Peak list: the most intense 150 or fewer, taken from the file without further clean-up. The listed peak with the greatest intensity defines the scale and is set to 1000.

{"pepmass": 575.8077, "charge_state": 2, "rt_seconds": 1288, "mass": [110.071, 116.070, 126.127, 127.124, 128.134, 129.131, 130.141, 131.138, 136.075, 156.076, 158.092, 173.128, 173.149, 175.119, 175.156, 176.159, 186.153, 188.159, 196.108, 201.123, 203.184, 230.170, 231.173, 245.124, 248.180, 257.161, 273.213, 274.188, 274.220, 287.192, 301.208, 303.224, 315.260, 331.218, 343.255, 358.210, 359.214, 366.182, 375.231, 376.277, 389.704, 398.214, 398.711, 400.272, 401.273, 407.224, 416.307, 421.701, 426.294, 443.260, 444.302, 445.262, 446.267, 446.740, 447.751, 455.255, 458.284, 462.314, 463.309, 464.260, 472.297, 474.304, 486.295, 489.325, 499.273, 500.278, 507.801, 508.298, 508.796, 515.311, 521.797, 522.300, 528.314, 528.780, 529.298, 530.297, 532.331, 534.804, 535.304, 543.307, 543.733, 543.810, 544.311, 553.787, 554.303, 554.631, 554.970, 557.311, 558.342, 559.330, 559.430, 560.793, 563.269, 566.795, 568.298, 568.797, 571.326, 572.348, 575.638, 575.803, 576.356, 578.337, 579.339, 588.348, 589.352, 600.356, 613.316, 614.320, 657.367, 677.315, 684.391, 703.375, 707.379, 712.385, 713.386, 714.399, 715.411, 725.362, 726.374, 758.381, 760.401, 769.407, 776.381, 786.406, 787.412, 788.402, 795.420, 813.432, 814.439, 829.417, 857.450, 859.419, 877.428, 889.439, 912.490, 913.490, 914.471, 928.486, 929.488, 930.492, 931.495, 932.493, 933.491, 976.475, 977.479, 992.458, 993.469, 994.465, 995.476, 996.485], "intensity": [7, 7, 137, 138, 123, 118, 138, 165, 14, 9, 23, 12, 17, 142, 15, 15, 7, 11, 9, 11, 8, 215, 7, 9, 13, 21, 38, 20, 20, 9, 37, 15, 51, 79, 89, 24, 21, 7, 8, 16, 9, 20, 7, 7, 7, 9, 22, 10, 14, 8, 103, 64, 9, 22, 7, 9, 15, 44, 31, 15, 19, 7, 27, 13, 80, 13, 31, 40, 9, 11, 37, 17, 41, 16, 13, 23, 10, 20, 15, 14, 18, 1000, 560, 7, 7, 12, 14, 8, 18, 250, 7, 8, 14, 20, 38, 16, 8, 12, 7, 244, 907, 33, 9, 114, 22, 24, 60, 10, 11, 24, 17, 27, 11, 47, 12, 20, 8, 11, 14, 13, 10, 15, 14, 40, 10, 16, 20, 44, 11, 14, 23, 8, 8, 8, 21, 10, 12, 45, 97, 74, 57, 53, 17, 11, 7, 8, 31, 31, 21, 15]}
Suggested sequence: [TMT6plex]-AM[Oxidation]DNVTVR
Confidence in the match: 90%
Other possibilities: none
Modifications: a TMT 6/10/11-plex tag on the N-terminus and oxidation on M2; Precursor error: -0.6 ppm; Explained intensity: 49%; Backbone bonds with an ion: 7 of 7; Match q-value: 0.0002; Precursor neutral mass: 1149.601 Da; Order not fixed by the main ion series: none
Fragment assignments: tag reporter at 126.127 | tag reporter at 127.124 | tag reporter at 128.134 | tag reporter at 129.131 | tag reporter at 130.141 | tag reporter at 131.138 | y1-NH3 at 158.092 | y1 at 175.119 | tag ion at 230.170 | tag ion+i at 231.173 | y2-NH3 at 257.161 | a1 at 273.213 | y2 at 274.188 | b1 at 301.208 | y3-NH3 at 358.210 | y3 at 375.231 | y4 at 474.304 | b3-CH4SO at 499.273 | b3-CH4SO+i at 500.278 | precursor-CH4SO(2+) at 543.810 | precursor-CH4SO(2+)+i at 544.311 | b3 at 563.269 | y5-NH3 at 571.326 | y5 at 588.348 | y5+i at 589.352 | b4-CH4SO at 613.316 | b4-CH4SO+i at 614.320 | b4 at 677.315 | y6 at 703.375 | b5-CH4SO at 712.385 | b5-CH4SO+i at 713.386 | b5 at 776.381 | y7-CH4SO at 786.406 | y7-CH4SO+i at 787.412 | b6-CH4SO at 813.432 | b6-CH4SO+i at 814.439 | b6-H2O at 859.419 | b6 at 877.428

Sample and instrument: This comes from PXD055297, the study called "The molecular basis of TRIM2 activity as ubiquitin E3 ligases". Species in the dataset: Homo sapiens and Mus musculus. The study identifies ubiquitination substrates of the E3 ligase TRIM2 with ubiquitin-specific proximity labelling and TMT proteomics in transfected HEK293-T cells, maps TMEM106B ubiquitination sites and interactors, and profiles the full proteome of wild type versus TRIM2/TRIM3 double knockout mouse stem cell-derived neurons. The sample: method: TMT isobaric labelling, high pH reversed-phase fractionation, nanoLC-MS/MS DDA; fraction: fraction 7. Protease used: trypsin. The experiment used HCD for fragmentation.